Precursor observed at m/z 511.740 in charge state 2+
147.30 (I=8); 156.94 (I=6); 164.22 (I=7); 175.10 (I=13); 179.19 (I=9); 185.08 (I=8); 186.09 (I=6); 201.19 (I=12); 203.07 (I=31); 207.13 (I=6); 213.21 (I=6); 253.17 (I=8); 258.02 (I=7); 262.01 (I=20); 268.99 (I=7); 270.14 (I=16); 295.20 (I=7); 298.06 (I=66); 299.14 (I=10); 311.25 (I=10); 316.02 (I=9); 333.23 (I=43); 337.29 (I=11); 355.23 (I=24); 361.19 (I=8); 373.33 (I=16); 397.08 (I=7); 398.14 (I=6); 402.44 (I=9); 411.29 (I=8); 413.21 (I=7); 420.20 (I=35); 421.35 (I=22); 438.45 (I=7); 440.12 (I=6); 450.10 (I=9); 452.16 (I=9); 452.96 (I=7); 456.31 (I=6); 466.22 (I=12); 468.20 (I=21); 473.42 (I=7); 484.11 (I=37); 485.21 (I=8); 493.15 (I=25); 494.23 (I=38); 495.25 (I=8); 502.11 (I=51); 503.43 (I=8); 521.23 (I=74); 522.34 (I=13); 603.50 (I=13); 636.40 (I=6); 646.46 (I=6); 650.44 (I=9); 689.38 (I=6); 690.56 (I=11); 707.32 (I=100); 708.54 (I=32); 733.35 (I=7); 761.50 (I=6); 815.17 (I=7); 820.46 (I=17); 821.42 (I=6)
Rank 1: DSLGETSASR
Chance of being right: 0.99
Modified residues: none | Backbone bonds with an ion: 7 of 9
Ions assigned: y2 at 262.01 | y3 at 333.23 | y4 at 420.20 | y5 at 521.23 | y6 at 650.44 | y7 at 707.32 | y8 at 820.46 | b2 at 203.07 | b5 at 502.11 | y7-H2O at 689.38 | b2-H2O at 185.08 | b3-H2O at 298.06 | b4-H2O at 355.23 | b5-H2O at 484.11 | a8 at 733.35 | y1 or a2 at 175.10 | b5-H2O 13C at 485.21 | y5 13C at 522.34 | y8 13C at 821.42

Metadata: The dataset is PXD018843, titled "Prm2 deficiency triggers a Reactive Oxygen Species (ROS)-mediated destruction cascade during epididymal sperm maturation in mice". Source species: Mus musculus. Protease: trypsin. The instrument was LTQ Orbitrap Elite, and the fragmentation method was CID. Fragments were measured at unit resolution, so match them within 0.5 m/z.